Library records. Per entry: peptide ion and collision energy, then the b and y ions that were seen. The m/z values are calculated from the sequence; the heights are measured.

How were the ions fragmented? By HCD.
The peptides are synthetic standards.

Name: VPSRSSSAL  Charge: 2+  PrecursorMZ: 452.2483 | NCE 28
132.102(21) (y1)
197.128(3) (b2)
203.139(7) (y2)
284.160(1) (b3)
290.171(1) (y3)
351.182(2) (b7++)
386.701(4) (b8++)
402.714(100) (y8++)
440.262(1) (b4)
527.294(1) (b5)
614.326(2) (b6)
620.336(2) (y6)
701.358(12) (b7)
707.368(27) (y7)
772.395(27) (b8)
804.421(60) (y8)

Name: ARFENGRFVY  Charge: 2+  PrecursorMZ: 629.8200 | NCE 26
182.081(97) (y1)
228.146(18) (b2)
416.215(47) (b7++)
489.749(30) (b8++)
504.257(32) (b4)
539.283(100) (b9++)
755.383(62) (y6)
884.426(21) (y7)
1031.495(54) (y8)

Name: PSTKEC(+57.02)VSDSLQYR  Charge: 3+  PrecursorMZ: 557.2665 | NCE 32
175.119(20) (y1)
185.092(19) (b2)
272.142(2) (b5++)
286.140(3) (b3)
290.166(4) (y4++)
333.682(4) (y5++)
338.182(19) (y2)
352.158(22) (b6++)
391.196(2) (y6++)
401.692(18) (b7++)
414.235(4) (b4)
445.208(10) (b8++)
466.241(55) (y3)
502.721(21) (b9++)
543.277(9) (b5)
546.237(8) (b10++)
579.325(30) (y4)
666.357(72) (y5)
692.830(14) (y11++)
703.308(11) (b6)
743.354(28) (y12++)
748.340(2) (b13++)
781.384(77) (y6)
786.870(70) (y13++)
802.376(8) (b7)
868.416(100) (y7)
889.408(4) (b8)
967.484(13) (y8)
1004.435(2) (b9)
1091.467(2) (b10)
1127.515(10) (y9)
1256.558(11) (y10)

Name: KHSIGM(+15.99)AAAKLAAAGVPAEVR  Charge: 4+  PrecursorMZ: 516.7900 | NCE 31
175.119(6) (y1)
266.161(4) (b2)
274.187(11) (y2)
286.164(96) (y5++)
335.698(1) (y6++)
353.193(1) (b3)
371.189(2) (b7++)
403.230(9) (y3)
406.708(1) (b8++)
422.904(1) (b13+++)
442.226(1) (b9++)
446.583(2) (b14+++)
465.591(3) (b15+++)
466.277(3) (b4)
474.267(22) (y4)
506.274(2) (b10++)
527.306(1) (y11++)
562.816(2) (b11++)
571.320(100) (y5)
571.322(100) (y18+++)
598.334(3) (b12++)
600.333(1) (y19+++)
633.853(5) (b13++)
646.019(1) (y20+++)
669.372(3) (b14++)
697.882(40) (b15++)
727.410(2) (y7)
741.371(2) (b7)
747.417(8) (b16++)
798.447(1) (y8)
812.408(3) (b8)
883.445(4) (b9)
1011.540(1) (b10)
1124.625(1) (b11)

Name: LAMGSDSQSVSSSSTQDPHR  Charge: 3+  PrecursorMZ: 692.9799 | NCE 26
175.119(6) (y1)
185.128(46) (b2)
205.119(5) (y3++)
312.178(1) (y2)
316.169(4) (b3)
326.662(1) (y5++)
373.190(3) (b4)
377.186(1) (y6++)
409.231(26) (y3)
420.702(3) (y7++)
460.222(2) (b5)
464.218(3) (y8++)
507.734(4) (y9++)
524.258(9) (y4)
551.250(9) (y10++)
575.249(2) (b6)
600.784(3) (y11++)
644.300(9) (y12++)
652.316(7) (y5)
662.281(2) (b7)
708.329(5) (y13++)
751.845(13) (y14++)
753.364(8) (y6)
790.340(2) (b8)
809.359(14) (y15++)
840.396(11) (y7)
852.875(21) (y16++)
877.372(3) (b9)
881.385(92) (y17++)
927.428(11) (y8)
946.906(100) (y18++)
976.440(2) (b10)
982.424(27) (y19++)
1014.460(9) (y9)
1101.492(24) (y10)
1200.560(2) (y11)
1287.592(4) (y12)

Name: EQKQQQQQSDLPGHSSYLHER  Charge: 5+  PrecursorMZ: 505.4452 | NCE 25
175.119(5) (y1)
258.108(5) (b2)
343.502(4) (y8+++)
394.860(42) (y10+++)
432.555(27) (y11+++)
441.220(10) (y3)
446.220(8) (y7++)
470.897(7) (y12+++)
499.908(59) (y13+++)
514.262(4) (b4)
514.749(9) (y8++)
542.594(12) (y14+++)
543.260(14) (y9++)
573.940(6) (b15+++)
585.280(8) (y15+++)
591.786(100) (y10++)
614.781(7) (b10++)
648.328(13) (y11++)
705.842(13) (y12++)
749.358(14) (y13++)
804.400(4) (y6)
891.432(6) (y7)

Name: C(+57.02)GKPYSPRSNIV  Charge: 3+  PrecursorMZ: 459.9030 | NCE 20
118.086(17) (y1)
218.059(1) (b2)
231.170(1) (y2)
303.639(1) (b5++)
343.203(1) (y6++)
346.154(1) (b3)
347.155(1) (b6++)
386.719(1) (y7++)
473.732(1) (b8++)
516.777(1) (y9++)
517.248(1) (b9++)
574.269(62) (b10++)
588.346(1) (y5)
606.270(1) (b5)
609.336(1) (y11++)
630.811(100) (b11++)
685.399(3) (y6)
693.302(1) (b6)
772.431(1) (y7)
1147.531(1) (b10)

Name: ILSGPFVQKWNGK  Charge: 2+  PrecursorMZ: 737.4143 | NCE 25
147.113(6) (y1)
204.134(5) (y2)
227.175(20) (b2)
318.177(6) (y3)
504.257(14) (y4)
552.303(26) (y9++)
580.814(32) (y10++)
624.330(100) (y11++)
632.352(6) (y5)
680.872(24) (y12++)
760.410(16) (y6)
859.478(5) (y7)
1103.600(17) (y9)
1160.621(13) (y10)
1247.653(32) (y11)
1270.694(5) (b11)

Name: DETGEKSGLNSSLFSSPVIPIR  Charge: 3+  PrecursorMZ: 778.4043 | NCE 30
175.119(7) (y1)
245.077(18) (b2)
346.124(6) (b3)
347.734(28) (y6++)
385.256(47) (y3)
391.250(9) (y7++)
459.214(2) (b9++)
498.340(11) (y4)
516.236(8) (b10++)
532.189(5) (b5)
559.752(7) (b11++)
597.408(8) (y5)
603.268(4) (b12++)
659.810(3) (b13++)
660.284(3) (b6)
694.461(100) (y6)
747.316(2) (b7)
781.493(39) (y7)
868.525(67) (y8)
917.421(9) (b9)
918.437(5) (b18++)
1015.594(53) (y9)
1031.464(7) (b10)
1118.496(3) (b11)
1128.678(9) (y10)
1205.528(11) (b12)
1215.710(2) (y11)
1318.612(13) (b13)